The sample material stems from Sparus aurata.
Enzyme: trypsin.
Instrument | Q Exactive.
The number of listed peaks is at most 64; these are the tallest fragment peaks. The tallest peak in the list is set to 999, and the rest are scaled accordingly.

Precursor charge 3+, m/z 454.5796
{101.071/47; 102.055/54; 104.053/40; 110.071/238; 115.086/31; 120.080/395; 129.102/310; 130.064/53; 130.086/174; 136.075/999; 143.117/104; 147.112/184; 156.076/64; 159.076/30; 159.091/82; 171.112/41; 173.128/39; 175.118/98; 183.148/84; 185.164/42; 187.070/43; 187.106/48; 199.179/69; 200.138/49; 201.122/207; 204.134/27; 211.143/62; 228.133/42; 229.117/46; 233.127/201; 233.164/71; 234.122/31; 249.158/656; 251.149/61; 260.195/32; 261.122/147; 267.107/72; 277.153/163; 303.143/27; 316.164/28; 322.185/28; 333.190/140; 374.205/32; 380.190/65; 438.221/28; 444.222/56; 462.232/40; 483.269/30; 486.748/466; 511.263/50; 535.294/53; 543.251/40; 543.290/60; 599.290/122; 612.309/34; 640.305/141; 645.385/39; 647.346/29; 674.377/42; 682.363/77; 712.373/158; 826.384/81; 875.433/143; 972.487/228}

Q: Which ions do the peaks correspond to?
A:
| m/z | ion |
|---|---|
| 102.055 | E immonium |
| 110.071 | H immonium |
| 129.102 | y1-H2O |
| 130.086 | y1-NH3 |
| 136.075 | Y immonium |
| 147.112 | y1 |
| 159.091 | W immonium |
| 183.148 | int(LP-CO) |
| 211.143 | int(LP) |
| 233.127 | int(PY-CO) |
| 249.158 | a2 |
| 251.149 | int(LH) |
| 261.122 | int(PY) |
| 267.107 | int(HE) |
| 277.153 | b2 |
| 316.164 | y2-NH3 |
| 333.190 | y2 |
| 374.205 | int(YLP) |
| 380.190 | int(LHE) |
| 438.221 | y6^2+ |
| 444.222 | y3-H2O |
| 462.232 | y3 |
| 486.748 | y7^2+ |
| 511.263 | int(PYLH) |
| 543.251 | int(YLHE) |
| 543.290 | y8^2+ |
| 599.290 | y4 |
| 640.305 | int(PYLHE) |
| 712.373 | y5 |
| 826.384 | int(PYLHEW) |
| 875.433 | y6 |
| 972.487 | y7 |

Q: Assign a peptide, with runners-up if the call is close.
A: IYLPYLHEWK (very high, 99%)

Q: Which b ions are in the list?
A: b2.

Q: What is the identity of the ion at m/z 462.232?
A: Peak m/z 462.232 -> y3: the last 3 residues (EWK), charge 1+.